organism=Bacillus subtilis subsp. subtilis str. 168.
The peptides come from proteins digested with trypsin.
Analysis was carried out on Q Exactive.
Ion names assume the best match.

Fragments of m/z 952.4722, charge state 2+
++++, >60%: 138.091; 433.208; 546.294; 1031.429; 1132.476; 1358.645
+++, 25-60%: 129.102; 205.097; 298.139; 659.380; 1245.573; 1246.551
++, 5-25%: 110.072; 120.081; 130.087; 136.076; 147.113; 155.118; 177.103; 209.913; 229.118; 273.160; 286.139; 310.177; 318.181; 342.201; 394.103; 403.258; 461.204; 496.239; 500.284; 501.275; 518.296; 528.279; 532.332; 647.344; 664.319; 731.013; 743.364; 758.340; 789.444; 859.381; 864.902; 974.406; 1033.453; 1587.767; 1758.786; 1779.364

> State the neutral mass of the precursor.
The expression (m/z − 1.00728) × 2 evaluates to 1902.930 Da.

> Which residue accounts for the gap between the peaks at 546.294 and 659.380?
The difference is 113.086, which corresponds to leucine or isoleucine (L/I), residue mass 113.084.

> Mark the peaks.
* 147.113 = y1
* 310.177 = y2
* 496.239 = y4
* 758.340 = y6
* 859.381 = y7
* 974.406 = y8
* 1031.429 = y9
* 1132.476 = y10
* 1245.573 = y11
* 1358.645 = y12
* 205.097 = b2
* 318.181 = b3
* 433.208 = b4
* 546.294 = b5
* 659.380 = b6
* 129.102 = y1-H2O
* 130.087 = y1-NH3
* 528.279 = b5-H2O
* 177.103 = a2
* 518.296 = a5
* 229.118 = internal ID
* 342.201 = internal IDI
* 120.081 = immonium F
* 136.076 = immonium Y

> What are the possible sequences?
#1 GFIDIILTGDTFDDAYK, secure, 99%